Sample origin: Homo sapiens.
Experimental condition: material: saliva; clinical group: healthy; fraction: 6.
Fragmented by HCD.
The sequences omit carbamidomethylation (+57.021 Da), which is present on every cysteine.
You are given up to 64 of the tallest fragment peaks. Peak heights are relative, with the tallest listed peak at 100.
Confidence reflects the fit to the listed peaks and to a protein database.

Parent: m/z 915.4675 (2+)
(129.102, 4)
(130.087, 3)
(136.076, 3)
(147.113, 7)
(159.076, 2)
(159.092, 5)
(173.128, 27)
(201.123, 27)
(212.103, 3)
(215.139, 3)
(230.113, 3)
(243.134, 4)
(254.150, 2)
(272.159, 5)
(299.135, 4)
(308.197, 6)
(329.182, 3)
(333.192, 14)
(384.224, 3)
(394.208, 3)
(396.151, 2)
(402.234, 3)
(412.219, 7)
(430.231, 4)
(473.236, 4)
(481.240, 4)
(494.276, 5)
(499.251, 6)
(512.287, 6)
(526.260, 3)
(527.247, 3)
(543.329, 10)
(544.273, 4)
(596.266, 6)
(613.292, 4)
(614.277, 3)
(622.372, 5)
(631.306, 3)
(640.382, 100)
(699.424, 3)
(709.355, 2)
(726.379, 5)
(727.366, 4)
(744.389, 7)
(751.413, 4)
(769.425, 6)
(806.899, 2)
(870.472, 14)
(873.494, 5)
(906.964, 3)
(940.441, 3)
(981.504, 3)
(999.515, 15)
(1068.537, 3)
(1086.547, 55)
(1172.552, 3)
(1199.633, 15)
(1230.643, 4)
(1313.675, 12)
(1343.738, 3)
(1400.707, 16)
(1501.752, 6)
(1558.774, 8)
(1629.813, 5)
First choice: SLAGTSNLSETEPPLWK 0.99
Modifications: none
Calculated monoisotopic mass: 1828.9207 Da
Precursor error: -0.1 ppm
Explained intensity: 85%
Backbone bonds with an ion: 14 of 16
Protein's organism: Homo sapiens
Measured neutral mass: 1828.920 Da
Order not fixed by the main ion series: S1-L2, P14-L15
Fragment assignments: y5 640.382 | y9 1086.547 | a2 173.128 | b2 201.123 | y12 1400.707 | y10 1199.633 | y8 999.515 | y2 333.192 | y7 870.472 | y11 1313.675 | y4 543.329 | y14 1558.774 | y1 147.113 | b5-H2O 412.219 | b8 744.389 | b6-H2O 499.251 | int(PPL) 308.197 | y6 769.425 | y13 1501.752 | b3 272.159 | Imm-W 159.092 | b8-H2O 726.379 | int(PPLW) 494.276 | y15 1629.813 | b8-NH3 727.366 | y1-H2O 129.102 | b7-H2O 613.292 | b5 430.231 | y6-H2O 751.413 | b7-NH3 614.277 | b4 329.182 | y1-NH3 130.087 | b7 631.306 | int(AGT) 230.113 | y9-H2O 1068.537 | y8-H2O 981.504 | a5 402.234 | int(AGT-H2O) 212.103 | b12-H2O 1172.552 | b3-H2O 254.150 | y15-NH3^2 806.899 | int(GT) 159.076